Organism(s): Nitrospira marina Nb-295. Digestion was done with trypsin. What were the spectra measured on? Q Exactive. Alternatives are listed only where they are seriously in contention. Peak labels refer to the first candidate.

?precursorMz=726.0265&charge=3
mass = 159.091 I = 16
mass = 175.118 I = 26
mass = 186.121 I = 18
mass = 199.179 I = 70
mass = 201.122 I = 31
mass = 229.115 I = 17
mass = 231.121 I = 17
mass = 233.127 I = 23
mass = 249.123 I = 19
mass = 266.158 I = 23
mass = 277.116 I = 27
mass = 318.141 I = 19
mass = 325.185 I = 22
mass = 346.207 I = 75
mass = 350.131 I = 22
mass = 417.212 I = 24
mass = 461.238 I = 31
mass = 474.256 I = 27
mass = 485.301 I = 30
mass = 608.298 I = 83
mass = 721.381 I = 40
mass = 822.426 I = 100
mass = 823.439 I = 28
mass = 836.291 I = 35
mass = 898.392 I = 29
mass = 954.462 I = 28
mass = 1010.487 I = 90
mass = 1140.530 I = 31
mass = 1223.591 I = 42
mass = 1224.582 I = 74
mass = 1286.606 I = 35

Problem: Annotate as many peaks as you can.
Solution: 346.21 y4, 461.24 y5, 231.12 y5(2+), 608.30 y6, 721.38 y7, 822.43 y8, 1010.49 y10, 1286.61 y12, 266.16 b2, 474.26 b4, 1223.59 b11, 201.12 y2-NH3, 229.12 b4-NH3(2+), 249.12 internal FE-CO, 277.12 internal FE, 318.14 internal PYG, 417.21 internal PYGV

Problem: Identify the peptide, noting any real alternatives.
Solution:
1) KHHAPYGVFEGMTIFDAGAK, probability 0.99